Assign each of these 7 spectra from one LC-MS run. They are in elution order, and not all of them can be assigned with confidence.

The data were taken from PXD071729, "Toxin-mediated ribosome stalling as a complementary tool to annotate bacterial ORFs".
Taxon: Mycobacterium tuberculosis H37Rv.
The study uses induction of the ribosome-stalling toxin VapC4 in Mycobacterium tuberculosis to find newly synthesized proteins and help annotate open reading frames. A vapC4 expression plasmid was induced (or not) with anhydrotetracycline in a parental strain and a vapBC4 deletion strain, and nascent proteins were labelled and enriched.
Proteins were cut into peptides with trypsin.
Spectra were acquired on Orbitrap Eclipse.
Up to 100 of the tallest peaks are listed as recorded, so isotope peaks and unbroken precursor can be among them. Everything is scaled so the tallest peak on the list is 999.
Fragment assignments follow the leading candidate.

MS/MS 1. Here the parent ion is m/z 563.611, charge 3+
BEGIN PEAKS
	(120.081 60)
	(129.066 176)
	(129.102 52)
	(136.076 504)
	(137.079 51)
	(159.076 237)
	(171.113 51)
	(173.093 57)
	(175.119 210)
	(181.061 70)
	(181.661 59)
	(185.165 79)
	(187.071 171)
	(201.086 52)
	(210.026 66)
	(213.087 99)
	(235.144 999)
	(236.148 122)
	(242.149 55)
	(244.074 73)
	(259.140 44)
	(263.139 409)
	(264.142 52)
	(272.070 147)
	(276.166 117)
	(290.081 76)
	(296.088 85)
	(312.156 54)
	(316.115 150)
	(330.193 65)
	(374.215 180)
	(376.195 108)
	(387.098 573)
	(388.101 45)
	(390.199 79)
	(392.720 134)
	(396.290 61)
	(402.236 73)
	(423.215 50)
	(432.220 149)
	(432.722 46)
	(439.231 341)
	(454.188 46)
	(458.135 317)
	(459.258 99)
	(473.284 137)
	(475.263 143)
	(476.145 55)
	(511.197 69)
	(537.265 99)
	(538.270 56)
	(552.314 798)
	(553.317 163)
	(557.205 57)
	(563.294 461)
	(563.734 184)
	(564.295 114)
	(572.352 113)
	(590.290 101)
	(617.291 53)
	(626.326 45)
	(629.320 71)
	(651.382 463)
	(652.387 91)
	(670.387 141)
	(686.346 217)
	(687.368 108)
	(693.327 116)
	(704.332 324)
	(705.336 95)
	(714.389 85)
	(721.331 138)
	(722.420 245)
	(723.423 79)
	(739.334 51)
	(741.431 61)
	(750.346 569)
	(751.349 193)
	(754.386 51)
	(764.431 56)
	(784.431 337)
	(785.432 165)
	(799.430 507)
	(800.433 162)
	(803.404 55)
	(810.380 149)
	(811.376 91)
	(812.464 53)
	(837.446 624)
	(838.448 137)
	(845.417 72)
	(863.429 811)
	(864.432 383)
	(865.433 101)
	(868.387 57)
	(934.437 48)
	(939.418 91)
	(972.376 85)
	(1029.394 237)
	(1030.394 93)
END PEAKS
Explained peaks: 175.119 is y_1, 376.195 is y_4, 475.263 is y_5, 590.290 is y_6, 704.332 is y_7, 803.404 is y_8, 934.437 is y_9, 626.326 is b_7, 754.386 is b_8, 705.336 is y_7 13C
Assignment: AALQNGAQMVNDVSGGR picked at isotope +1
Certainty: fairly confident, 90%
Calculated mass: 1686.8108 Da

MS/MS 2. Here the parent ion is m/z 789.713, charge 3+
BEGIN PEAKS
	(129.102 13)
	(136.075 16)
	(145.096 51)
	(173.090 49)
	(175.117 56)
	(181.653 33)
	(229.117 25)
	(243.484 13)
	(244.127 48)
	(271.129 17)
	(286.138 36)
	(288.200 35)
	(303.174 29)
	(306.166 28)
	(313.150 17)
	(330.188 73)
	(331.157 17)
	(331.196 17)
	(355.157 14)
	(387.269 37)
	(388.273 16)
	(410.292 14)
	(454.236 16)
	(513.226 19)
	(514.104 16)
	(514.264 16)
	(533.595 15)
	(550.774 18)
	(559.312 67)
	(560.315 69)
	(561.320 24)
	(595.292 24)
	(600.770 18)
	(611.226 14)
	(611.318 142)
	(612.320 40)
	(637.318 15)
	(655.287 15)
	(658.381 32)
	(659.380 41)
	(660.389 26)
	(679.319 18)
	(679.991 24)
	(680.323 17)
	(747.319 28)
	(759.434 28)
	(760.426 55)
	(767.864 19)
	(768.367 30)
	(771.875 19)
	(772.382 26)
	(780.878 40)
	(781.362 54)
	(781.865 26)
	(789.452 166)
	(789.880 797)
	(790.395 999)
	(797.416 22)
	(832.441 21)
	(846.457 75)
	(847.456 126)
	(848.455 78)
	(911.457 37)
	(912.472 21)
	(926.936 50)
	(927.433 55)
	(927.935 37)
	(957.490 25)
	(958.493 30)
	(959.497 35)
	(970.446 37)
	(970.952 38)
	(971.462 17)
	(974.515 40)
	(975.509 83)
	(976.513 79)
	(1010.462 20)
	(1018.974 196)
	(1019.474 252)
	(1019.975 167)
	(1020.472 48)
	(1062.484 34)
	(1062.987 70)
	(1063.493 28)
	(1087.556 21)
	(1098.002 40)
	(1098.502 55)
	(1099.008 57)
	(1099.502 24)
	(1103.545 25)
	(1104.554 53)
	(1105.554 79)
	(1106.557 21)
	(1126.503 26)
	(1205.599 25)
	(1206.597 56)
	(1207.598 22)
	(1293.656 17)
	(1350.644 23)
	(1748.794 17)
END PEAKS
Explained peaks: 175.117 is y_1, 514.264 is y_5, 611.318 is y_6, 306.166 is y_6^2, 797.416 is y_8, 911.457 is y_9, 600.770 is y_12^2, 926.936 is y_18^2, 970.446 is y_19^2, 1018.974 is y_20^2, 1062.484 is y_21^2, 1098.002 is y_22^2, 173.090 is b_2, 244.127 is b_3, 331.157 is b_4, 1010.462 is y_20-NH3^2, 313.150 is b_4-H2O, 145.096 is a_2, 612.320 is y_6 13C, 927.433 is y_18^2 13C, 927.935 is y_18^2 13C2, 970.952 is y_19^2 13C, 971.462 is y_19^2 13C2, 1019.474 is y_20^2 13C, 1019.975 is y_20^2 13C2, 1020.472 is y_20^2 13C3, 1062.987 is y_21^2 13C, 1063.493 is y_21^2 13C2, 1098.502 is y_22^2 13C, 1099.008 is y_22^2 13C2, 1099.502 is y_22^2 13C3
Assignment: TAASPSPSRPQSSSN(deam)NSVPGAPNR
Certainty: leaning, 75%
Alternatives: TAASPSPSRPQ(deam)SSSNNSVPGAPNR [doubtful, 10%]

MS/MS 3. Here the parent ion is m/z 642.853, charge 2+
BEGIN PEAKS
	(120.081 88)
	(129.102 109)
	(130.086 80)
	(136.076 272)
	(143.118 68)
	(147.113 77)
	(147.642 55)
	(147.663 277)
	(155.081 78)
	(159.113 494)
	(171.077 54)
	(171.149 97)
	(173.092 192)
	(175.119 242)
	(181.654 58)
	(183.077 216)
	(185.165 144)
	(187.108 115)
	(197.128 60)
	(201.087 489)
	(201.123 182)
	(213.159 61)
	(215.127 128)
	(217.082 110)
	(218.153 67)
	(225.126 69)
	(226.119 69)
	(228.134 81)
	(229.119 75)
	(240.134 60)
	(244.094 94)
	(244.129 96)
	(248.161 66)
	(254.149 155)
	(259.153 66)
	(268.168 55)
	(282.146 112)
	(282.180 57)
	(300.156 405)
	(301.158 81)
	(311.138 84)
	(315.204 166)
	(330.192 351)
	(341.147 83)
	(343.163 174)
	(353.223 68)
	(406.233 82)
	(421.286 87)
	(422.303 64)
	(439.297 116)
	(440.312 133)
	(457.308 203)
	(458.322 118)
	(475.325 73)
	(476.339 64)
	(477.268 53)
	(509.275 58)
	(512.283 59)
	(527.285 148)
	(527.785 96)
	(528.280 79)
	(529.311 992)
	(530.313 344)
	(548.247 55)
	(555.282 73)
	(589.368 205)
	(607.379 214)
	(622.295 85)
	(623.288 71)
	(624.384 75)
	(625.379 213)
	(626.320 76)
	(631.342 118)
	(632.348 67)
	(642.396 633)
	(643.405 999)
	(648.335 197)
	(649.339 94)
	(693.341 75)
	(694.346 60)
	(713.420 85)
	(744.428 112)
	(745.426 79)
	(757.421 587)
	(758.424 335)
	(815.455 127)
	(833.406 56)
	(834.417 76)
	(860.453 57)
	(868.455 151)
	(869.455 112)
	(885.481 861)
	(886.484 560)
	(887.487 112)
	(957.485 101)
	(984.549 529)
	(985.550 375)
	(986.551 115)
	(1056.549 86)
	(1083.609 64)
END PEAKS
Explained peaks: 175.119 is y_1, 529.311 is y_5, 757.421 is y_7, 885.481 is y_8, 984.549 is y_9, 1083.609 is y_10, 201.087 is b_2, 300.156 is b_3, 527.285 is b_5, 512.283 is y_5-NH3, 624.384 is y_6-H2O, 868.455 is y_8-NH3, 183.077 is b_2-H2O, 282.146 is b_3-H2O, 509.275 is b_5-H2O, 173.092 is a_2, 254.149 is internal PGV, 268.168 is internal IPG, 343.163 is internal VQD, 301.158 is b_3 13C, 530.313 is y_5 13C, 758.424 is y_7 13C, 869.455 is y_8-NH3 13C, 886.484 is y_8 13C, 887.487 is y_8 13C2, 985.550 is y_9 13C, 986.551 is y_9 13C2
Assignment: EAVVQDIPGVTR picked at isotope +1
Certainty: confident, 99%
Calculated mass: 1282.6881 Da

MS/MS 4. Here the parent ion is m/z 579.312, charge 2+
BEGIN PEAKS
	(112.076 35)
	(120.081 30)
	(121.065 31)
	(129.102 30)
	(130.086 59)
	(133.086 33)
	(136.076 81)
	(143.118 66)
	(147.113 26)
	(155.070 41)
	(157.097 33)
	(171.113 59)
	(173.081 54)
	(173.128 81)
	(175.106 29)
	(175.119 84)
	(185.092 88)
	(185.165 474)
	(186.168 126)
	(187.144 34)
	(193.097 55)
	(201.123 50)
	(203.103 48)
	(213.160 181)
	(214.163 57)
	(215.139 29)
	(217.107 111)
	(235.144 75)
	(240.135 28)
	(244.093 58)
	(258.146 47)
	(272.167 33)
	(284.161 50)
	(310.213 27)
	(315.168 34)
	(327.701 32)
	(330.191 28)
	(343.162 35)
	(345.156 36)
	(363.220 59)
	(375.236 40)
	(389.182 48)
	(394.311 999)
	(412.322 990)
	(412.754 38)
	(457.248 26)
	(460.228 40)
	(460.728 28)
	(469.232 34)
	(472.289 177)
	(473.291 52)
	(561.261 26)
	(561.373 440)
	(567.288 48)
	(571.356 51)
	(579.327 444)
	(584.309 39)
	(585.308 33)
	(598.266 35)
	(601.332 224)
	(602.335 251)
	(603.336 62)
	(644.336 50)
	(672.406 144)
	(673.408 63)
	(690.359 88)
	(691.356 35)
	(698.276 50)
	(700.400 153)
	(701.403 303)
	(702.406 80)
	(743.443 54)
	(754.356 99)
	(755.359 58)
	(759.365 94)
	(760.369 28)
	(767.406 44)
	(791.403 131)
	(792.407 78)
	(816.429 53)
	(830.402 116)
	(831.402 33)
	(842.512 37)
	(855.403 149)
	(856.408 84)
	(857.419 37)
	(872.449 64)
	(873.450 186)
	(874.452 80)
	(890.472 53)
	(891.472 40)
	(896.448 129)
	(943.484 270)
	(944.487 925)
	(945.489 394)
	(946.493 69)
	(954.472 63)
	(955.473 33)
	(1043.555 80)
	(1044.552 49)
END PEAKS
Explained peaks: 175.119 is y_1, 644.336 is y_6, 759.365 is y_7, 830.402 is y_8, 943.484 is y_9, 215.139 is b_2, 310.213 is b_3-H2O, 187.144 is a_2, 760.369 is y_7 13C, 831.402 is y_8 13C
Assignment: LTIAN(deam)GLSPDR
Certainty: leaning, 70%

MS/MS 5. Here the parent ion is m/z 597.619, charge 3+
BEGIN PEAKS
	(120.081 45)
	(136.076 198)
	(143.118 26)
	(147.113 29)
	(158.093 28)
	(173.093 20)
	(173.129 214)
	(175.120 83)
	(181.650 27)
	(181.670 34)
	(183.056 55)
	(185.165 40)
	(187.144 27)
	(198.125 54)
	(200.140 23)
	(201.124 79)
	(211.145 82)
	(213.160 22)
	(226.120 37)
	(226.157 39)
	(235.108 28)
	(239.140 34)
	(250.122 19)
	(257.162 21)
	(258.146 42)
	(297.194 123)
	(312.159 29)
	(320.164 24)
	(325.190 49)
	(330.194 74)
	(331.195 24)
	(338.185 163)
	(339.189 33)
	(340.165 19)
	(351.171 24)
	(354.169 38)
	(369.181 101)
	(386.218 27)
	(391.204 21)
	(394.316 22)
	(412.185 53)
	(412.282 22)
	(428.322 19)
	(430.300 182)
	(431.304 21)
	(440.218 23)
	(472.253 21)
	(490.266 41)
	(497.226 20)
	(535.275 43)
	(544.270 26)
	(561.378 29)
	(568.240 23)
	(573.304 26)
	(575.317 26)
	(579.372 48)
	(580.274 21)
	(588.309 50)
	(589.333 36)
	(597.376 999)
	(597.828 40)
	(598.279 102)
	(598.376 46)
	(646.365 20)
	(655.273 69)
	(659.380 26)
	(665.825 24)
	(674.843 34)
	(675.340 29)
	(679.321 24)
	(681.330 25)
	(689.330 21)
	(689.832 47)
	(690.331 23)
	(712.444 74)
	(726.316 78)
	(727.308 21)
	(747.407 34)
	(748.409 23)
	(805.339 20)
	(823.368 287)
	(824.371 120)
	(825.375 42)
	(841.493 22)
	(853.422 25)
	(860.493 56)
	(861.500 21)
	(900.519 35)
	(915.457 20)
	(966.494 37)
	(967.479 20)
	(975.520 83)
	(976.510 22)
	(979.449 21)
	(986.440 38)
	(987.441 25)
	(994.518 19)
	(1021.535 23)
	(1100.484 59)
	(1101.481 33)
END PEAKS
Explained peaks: 175.120 is y_1, 338.185 is y_2, 568.240 is y_4, 655.273 is y_5, 726.316 is y_6, 823.368 is y_7, 412.185 is y_7^2, 986.440 is y_8, 1100.484 is y_9, 201.124 is b_2, 258.146 is b_3, 967.479 is b_9, 158.093 is y_1-NH3, 805.339 is y_7-H2O, 573.304 is b_6-H2O, 173.129 is a_2, 320.164 is internal GVY, 136.076 is imm(Y), 339.189 is y_2 13C, 824.371 is y_7 13C, 825.375 is y_7 13C2, 987.441 is y_8 13C, 1101.481 is y_9 13C
Assignment: SIGVYAVNYPASDDYR picked at isotope +1
Certainty: confident, 99%
Calculated mass: 1788.8319 Da

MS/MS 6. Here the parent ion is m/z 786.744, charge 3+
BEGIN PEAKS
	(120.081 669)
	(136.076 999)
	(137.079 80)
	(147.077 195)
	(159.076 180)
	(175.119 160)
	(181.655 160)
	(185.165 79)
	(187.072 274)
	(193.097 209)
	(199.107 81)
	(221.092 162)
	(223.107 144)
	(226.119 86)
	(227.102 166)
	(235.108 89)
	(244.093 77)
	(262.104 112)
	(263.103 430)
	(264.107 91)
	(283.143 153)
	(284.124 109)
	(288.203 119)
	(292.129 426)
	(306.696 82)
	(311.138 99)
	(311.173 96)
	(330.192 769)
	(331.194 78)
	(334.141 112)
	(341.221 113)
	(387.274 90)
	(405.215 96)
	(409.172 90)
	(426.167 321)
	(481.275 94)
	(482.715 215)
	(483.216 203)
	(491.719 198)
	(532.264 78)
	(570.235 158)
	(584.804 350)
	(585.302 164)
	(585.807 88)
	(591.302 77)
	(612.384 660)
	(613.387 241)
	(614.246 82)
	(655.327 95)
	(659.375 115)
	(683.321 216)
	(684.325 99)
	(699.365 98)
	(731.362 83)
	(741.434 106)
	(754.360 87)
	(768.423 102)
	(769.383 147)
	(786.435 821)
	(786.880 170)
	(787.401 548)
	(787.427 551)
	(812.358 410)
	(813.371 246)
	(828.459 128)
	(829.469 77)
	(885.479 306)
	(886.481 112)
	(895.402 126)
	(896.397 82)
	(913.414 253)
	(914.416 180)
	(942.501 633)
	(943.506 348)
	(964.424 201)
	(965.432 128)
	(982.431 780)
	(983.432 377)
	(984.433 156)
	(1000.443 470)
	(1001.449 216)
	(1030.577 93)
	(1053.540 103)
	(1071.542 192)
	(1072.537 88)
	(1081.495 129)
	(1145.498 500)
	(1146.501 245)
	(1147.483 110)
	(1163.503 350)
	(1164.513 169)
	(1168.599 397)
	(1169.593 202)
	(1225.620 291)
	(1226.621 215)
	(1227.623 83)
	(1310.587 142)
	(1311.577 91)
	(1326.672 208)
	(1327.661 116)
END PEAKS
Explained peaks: 175.119 is y_1, 288.203 is y_2, 387.274 is y_3, 612.384 is y_5, 306.696 is y_5^2, 741.434 is y_6, 828.459 is y_7, 885.479 is y_8, 942.501 is y_9, 1071.542 is y_10, 1168.599 is y_11, 584.804 is y_11^2, 1225.620 is y_12, 1326.672 is y_13, 221.092 is b_2, 292.129 is b_3, 405.215 is b_4, 1053.540 is y_10-H2O, 655.327 is y_13-NH3^2, 193.097 is a_2, 244.093 is internal EGG, 284.124 is internal GPE, 341.221 is internal IVQ, 136.076 is imm(Y), 137.079 is imm(Y) 13C, 585.302 is y_11^2 13C, 585.807 is y_11^2 13C2, 613.387 is y_5 13C, 829.469 is y_7 13C, 886.481 is y_8 13C, 943.506 is y_9 13C, 1072.537 is y_10 13C, 1169.593 is y_11 13C, 1226.621 is y_12 13C, 1227.623 is y_12 13C2
Assignment: GYAIVQTVAQTGPEGGSEPQVLR picked at isotope +1
Certainty: confident, 99%
Calculated mass: 2356.2023 Da

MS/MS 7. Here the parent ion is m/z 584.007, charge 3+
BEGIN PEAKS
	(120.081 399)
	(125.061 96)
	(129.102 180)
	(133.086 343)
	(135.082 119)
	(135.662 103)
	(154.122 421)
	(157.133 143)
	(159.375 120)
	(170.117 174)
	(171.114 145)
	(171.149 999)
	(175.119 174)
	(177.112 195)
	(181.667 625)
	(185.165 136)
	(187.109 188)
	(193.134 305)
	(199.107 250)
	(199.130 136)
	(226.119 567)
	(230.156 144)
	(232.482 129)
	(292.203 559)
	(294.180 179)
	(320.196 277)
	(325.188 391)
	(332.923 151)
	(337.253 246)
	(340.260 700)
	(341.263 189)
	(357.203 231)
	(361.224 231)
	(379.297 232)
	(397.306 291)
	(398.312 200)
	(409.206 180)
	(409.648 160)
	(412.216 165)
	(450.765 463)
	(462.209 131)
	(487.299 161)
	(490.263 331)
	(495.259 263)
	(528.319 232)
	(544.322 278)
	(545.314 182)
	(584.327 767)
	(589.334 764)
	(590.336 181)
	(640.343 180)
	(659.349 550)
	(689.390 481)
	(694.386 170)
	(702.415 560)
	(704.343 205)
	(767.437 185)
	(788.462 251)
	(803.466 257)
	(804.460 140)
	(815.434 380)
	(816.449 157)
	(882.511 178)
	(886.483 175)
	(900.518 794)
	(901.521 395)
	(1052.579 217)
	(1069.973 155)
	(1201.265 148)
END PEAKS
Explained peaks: 175.119 is y_1, 487.299 is y_4, 689.390 is y_6, 788.462 is y_7, 528.319 is y_10^2, 171.114 is b_2, 694.386 is b_9
Assignment: LGVGAGAPAPAVVTTIAQR picked at isotope +1
Certainty: fairly confident, 85%
Calculated mass: 1747.9945 Da